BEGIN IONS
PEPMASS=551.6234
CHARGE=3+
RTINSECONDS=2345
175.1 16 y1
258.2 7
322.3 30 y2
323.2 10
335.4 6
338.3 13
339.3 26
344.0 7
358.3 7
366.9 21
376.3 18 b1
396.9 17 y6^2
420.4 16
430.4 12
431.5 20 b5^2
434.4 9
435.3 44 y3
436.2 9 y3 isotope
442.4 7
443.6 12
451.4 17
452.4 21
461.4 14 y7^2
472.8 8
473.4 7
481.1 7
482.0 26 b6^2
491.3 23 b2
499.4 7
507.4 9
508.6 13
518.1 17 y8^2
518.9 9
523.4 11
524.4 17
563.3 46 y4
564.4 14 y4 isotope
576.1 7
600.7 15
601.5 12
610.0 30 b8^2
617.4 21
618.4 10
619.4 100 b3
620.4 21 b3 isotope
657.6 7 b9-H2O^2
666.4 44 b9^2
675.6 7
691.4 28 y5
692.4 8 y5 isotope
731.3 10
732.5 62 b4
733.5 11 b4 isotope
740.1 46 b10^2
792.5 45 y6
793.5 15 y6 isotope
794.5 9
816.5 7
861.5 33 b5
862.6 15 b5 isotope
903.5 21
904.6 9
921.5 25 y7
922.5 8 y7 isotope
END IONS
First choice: (+304.21)-ADQIETQQLM(+15.99)R
Confidence: 0.99
Runners-up: none
Error: -1.4 ppm | Explained intensity: 66% | Cleavages seen: 10 of 10 | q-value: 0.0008 | Observed mass: 1651.848 Da | Order not shown by the fragments: none

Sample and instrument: Sample from Rattus rattus. Experimental condition: material: INS-1E insulinoma cells; strain: INS-1E. The protein sample was treated with trypsin for digestion. Note that the data were acquired on LTQ Orbitrap Velos with CID fragmentation. The fragment scans are low resolution (about ±0.5 m/z).